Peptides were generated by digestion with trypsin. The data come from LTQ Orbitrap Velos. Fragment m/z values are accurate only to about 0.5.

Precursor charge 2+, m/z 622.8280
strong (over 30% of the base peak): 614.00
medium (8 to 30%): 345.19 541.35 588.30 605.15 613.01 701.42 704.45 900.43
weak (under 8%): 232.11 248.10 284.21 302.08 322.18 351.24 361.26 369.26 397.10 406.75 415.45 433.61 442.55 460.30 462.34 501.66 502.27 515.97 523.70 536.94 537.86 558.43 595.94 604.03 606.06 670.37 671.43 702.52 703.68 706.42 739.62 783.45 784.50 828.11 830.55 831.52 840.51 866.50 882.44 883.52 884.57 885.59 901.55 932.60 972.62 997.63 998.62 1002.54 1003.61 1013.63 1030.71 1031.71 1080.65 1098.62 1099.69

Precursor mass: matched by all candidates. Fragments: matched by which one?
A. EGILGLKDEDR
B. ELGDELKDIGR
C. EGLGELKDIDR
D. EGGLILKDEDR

B, i.e. ELGDELKDIGR. b and y ions that find a matching peak: 1 for A, 13 for B, 1 for C and 2 for D.

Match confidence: almost certain, 99%
Assignments:
y2	232.11
y3	345.19
y6 2+	351.24
b4-H2O	397.10
y4	460.30
y10 2+	558.43
y5	588.30
parent-H2O 2+	614.00
y6	701.42
y6 isotope	702.52
y7	830.55
y7 isotope	831.52
b8-H2O	882.44
b8	900.43
b8 isotope	901.55
y9	1002.54
b9	1013.63
y10-NH3	1098.62
y10-NH3 isotope	1099.69